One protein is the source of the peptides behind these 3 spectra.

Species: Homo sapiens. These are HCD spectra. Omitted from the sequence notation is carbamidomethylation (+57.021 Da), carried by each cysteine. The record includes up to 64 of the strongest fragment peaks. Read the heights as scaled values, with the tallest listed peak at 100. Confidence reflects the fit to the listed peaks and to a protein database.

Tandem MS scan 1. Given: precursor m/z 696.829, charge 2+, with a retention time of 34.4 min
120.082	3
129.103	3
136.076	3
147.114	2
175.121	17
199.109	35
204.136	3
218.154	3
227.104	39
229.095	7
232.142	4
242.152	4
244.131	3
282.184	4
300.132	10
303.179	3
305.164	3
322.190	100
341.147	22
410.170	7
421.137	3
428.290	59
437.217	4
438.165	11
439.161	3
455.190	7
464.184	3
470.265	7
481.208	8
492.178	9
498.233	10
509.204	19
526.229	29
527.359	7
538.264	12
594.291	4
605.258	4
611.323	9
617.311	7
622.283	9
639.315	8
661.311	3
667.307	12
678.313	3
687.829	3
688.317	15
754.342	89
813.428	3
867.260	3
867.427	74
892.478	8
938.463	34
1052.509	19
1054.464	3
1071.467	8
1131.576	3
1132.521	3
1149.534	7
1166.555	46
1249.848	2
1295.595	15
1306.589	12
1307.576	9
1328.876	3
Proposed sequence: PENNAISETDFR [0.99]
Annotated peaks:
175.121,y1
322.190,y2
437.217,y3
538.264,y4
667.307,y5
754.342,y6
867.427,y7
938.463,y8
1052.509,y9
1166.555,y10
1295.595,y11
227.104,b2
341.147,b3
455.190,b4
526.229,b5
639.315,b6
1071.467,b10
305.164,y2-NH3
1149.534,y10-NH3
438.165,b4-NH3
509.204,b5-NH3
622.283,b6-NH3
199.109,a2
498.233,a5
611.323,a6
687.829,precursor-H2O++
688.317,precursor-NH3++
229.095,int NN
300.132,int NNA
120.082,imm F

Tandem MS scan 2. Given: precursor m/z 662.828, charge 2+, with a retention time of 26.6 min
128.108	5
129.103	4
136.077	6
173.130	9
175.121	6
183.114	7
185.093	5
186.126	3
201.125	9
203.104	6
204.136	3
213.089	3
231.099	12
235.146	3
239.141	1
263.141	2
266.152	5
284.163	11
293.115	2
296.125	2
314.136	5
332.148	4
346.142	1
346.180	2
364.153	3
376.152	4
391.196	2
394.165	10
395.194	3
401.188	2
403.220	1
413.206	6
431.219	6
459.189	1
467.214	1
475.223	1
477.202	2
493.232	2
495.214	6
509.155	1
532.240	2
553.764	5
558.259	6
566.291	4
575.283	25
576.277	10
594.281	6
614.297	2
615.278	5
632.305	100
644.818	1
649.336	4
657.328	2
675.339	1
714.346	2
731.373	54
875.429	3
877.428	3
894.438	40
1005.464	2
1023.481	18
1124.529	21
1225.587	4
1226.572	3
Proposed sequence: VTTEYVGPSSER [0.99]
Annotated peaks:
175.121,y1
391.196,y3
575.283,y5
632.305,y6
731.373,y7
894.438,y8
1023.481,y9
1124.529,y10
1225.587,y11
201.125,b2
431.219,b4
594.281,b5
558.259,y5-NH3
614.297,y6-H2O
615.278,y6-NH3
714.346,y7-NH3
1005.464,y9-H2O
553.764,y10-H2O++
183.114,b2-H2O
284.163,b3-H2O
413.206,b4-H2O
675.339,b6-H2O
173.130,a2
403.220,a4
185.093,int PS
203.104,int TT
213.089,int TE-H2O
231.099,int TE
235.146,int YV-CO
263.141,int YV
293.115,int EY
314.136,int TTE-H2O
332.148,int TTE
376.152,int TEY-H2O
394.165,int TEY
493.232,int TEYV
495.214,int TTEY
136.077,imm Y

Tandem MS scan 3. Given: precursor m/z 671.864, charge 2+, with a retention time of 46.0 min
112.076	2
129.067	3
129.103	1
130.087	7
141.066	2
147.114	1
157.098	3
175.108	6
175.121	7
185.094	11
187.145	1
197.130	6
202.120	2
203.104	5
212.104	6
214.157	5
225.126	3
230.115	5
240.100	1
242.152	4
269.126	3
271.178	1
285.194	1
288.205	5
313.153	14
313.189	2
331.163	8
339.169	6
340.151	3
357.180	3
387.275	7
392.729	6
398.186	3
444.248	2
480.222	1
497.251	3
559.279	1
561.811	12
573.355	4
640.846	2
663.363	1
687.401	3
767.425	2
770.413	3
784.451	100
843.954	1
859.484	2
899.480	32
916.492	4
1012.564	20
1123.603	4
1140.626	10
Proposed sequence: TTQIDPNWVIR [0.99]
Annotated peaks:
175.121,y1
288.205,y2
387.275,y3
573.355,y4
687.401,y5
784.451,y6
392.729,y6++
899.480,y7
1012.564,y8
1140.626,y9
203.104,b2
331.163,b3
444.248,b4
559.279,b5
271.178,y2-NH3
767.425,y6-NH3
1123.603,y9-NH3
561.811,y9-H2O++
185.094,b2-H2O
313.153,b3-H2O
175.108,a2
202.120,int TQ-CO
212.104,int PN
214.157,int QI-CO
230.115,int TQ
242.152,int QI
357.180,int QID
398.186,int PNW
497.251,int PNWV

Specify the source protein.
Thrombospondin-2 (THBS2, P35442).

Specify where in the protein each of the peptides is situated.
VTTEYVGPSSER (250-261), PENNAISETDFR (949-960), TTQIDPNWVIR (972-982).

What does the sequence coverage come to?
The protein has 1172 residues and they cover 35 of them (3%).